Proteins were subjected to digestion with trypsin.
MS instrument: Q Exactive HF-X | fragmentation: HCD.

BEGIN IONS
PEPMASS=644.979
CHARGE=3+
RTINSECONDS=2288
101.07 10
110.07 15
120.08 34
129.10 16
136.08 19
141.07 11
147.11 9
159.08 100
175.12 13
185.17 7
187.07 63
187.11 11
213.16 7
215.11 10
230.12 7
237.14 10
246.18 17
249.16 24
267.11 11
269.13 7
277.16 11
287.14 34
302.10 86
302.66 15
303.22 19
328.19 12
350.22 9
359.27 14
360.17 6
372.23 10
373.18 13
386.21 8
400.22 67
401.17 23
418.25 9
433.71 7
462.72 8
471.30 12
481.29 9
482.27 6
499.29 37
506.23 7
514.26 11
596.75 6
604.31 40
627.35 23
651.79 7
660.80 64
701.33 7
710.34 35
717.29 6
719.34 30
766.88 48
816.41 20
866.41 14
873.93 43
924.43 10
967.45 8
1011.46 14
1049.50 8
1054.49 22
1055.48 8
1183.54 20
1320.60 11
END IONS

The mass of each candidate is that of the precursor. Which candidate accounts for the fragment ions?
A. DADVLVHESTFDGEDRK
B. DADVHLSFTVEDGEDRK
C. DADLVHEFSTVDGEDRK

A, which is DADVLVHESTFDGEDRK. Counting the matched b and y ions gives 22 for A, 13 for B and 13 for C.

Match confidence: 99%
Labelled peaks: 147.11 is y(1); 303.22 is y(2); 418.25 is y(3); 604.31 is y(5); 302.66 is y(5)++; 719.34 is y(6); 360.17 is y(6)++; 866.41 is y(7); 433.71 is y(7)++; 967.45 is y(8); 1054.49 is y(9); 1183.54 is y(10); 1320.60 is y(11); 660.80 is y(11)++; 710.34 is y(12)++; 766.88 is y(13)++; 816.41 is y(14)++; 873.93 is y(15)++; 187.07 is b(2); 302.10 is b(3); 401.17 is b(4); 514.26 is b(5); 129.10 is y(1)-H2O; 701.33 is y(6)-H2O; 651.79 is y(11)-H2O++; 1049.50 is b(10)-H2O; 159.08 is a(2); 373.18 is a(4); 185.17 is int. VL-CO; 187.11 is int. DV-CO; 213.16 is int. VL; 215.11 is int. DV; 237.14 is int. VH; 267.11 is int. HE; 328.19 is int. DVL; 350.22 is int. LVH; 110.07 is imm H; 120.08 is imm F